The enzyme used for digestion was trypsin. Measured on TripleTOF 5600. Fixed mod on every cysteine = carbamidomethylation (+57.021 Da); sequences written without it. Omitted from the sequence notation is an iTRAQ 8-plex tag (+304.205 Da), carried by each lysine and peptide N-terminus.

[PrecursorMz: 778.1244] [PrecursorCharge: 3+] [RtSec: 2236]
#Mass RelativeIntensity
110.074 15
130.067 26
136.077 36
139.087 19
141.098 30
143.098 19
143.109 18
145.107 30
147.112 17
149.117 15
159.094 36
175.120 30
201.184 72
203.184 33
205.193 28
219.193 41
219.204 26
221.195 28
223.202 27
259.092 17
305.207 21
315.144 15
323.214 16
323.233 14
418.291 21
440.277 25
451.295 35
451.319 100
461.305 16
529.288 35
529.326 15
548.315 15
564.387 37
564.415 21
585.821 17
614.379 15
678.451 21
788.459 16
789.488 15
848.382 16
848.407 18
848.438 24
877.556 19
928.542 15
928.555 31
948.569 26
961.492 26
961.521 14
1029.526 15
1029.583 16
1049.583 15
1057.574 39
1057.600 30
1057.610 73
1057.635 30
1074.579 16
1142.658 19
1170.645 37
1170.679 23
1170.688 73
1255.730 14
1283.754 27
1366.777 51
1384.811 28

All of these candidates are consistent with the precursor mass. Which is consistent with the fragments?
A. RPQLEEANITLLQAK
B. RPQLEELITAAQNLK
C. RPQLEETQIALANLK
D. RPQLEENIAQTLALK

B
Matched b and y ions stand at 4 for A, 10 for B, 5 for C and 4 for D.

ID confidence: secure, 99%
Fragment ions: 451.319: y1 | 678.451: y3 | 877.556: y5 | 948.569: y6 | 461.305: b1 | 928.555: b5 | 1057.600: b6 | 1170.679: b7 | 1283.754: b8 | 1384.811: b9 | 789.488: y4-NH3 | 1366.777: b9-H2O